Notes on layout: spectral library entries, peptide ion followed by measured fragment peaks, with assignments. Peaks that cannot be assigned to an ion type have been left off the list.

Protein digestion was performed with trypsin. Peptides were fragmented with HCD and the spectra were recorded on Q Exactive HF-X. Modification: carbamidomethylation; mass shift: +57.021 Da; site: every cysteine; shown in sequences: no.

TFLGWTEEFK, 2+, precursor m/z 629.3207
120.08/223 <F immonium>
129.10/46 <y_1-H2O>
130.09/28 <y_1-NH3>
147.11/63 <y_1>
159.09/56 <W immonium>
221.13/999 <a_2>
233.17/59 <int(FL-CO)>
249.13/452 <b_2>
261.16/33 <int(FL)>
294.19/75 <y_2>
360.15/29 <int(TEE)>
405.22/30 <y_3-H2O>
423.23/41 <y_3>
552.27/48 <y_4>
587.30/28 <b_5-H2O>
653.32/105 <y_5>
839.41/69 <y_6>
896.43/364 <y_7>
1009.51/313 <y_8>
Conf.: 0.99

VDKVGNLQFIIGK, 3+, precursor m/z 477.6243
101.07/207 <Q immonium>
120.08/349 <F immonium>
129.10/582 <y_1-H2O>
130.09/87 <y_1-NH3>
147.11/203 <y_1>
186.13/138 <y_2-H2O>
187.11/180 <a_2>
204.14/999 <y_2>
215.11/167 <b_2>
233.17/176 <int(FI-CO)>
244.13/200 <int(DK)>
261.16/227 <int(FI)>
317.22/887 <y_3>
325.19/80 <b_3-H2O>
343.20/176 <b_3>
389.22/114 <int(LQF)>
430.31/358 <y_4>
442.27/89 <b_4>
577.38/793 <y_5>
596.31/106 <b_6-NH3>
608.88/100 <y_11²⁺>
613.34/286 <b_6>
657.89/83 <y_12-NH3²⁺>
666.40/127 <y_12²⁺>
688.41/251 <y_6-NH3>
705.44/226 <y_6>
726.43/156 <b_7>
989.59/143 <y_9>
Conf.: 0.99

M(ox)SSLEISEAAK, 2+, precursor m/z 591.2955
129.10/537 <y_1-H2O>
130.09/210 <y_1-NH3>
143.08/181 <int(AA)>
147.11/622 <y_1>
171.08/170 <b_2-CH4SO>
201.09/135 <int(EA)>
207.08/418 <a_2>
218.15/183 <y_2>
235.08/863 <b_2>
289.19/235 <y_3>
304.10/225 <b_3-H2O>
322.11/151 <b_3>
417.18/999 <b_4-H2O>
505.27/565 <y_5>
618.35/500 <y_6>
747.40/704 <y_7>
860.48/429 <y_8>
947.52/565 <y_9>
1034.55/268 <y_10>
Conf.: 0.99

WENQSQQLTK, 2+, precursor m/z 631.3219
129.10/224 <y_1-H2O>
130.09/119 <y_1-NH3>
147.11/270 <y_1>
159.09/999 <W immonium>
243.11/129 <int(NQ)>
248.16/325 <y_2>
288.14/286 <a_2>
316.13/401 <b_2>
361.25/162 <y_3>
430.18/89 <b_3>
472.28/64 <y_4-NH3>
489.31/148 <y_4>
617.37/103 <y_5>
622.81/164 <p-NH3²⁺>
704.40/405 <y_6>
815.44/96 <y_7-NH3>
832.46/226 <y_7>
929.48/106 <y_8-NH3>
946.51/780 <y_8>
1057.54/94 <y_9-H2O>
1058.53/95 <y_9-NH3>
1075.55/324 <y_9>
Conf.: 0.99

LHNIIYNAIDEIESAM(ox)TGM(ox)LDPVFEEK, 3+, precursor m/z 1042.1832
129.10/130 <y_1-H2O>
136.08/157 <Y immonium>
147.11/193 <y_1>
251.15/249 <b_2>
258.15/171 <y_2-H2O>
276.16/189 <y_2>
312.16/209 <int(DPV)>
330.17/139 <int(IES)>
365.20/184 <b_3>
387.19/190 <y_3-H2O>
405.20/204 <y_3>
459.22/126 <int(EIES)>
478.29/283 <b_4>
552.27/434 <y_4>
591.37/238 <b_5>
648.84/181 <b_11²⁺>
748.40/999 <y_6>
754.43/178 <b_6>
863.43/297 <y_7>
939.52/216 <b_8>
976.51/162 <y_8>
1052.60/271 <b_9>
1180.58/341 <y_10>
1281.62/303 <y_11>
1296.68/256 <b_11>
1428.67/146 <y_25-H2O²⁺>
Conf.: 0.99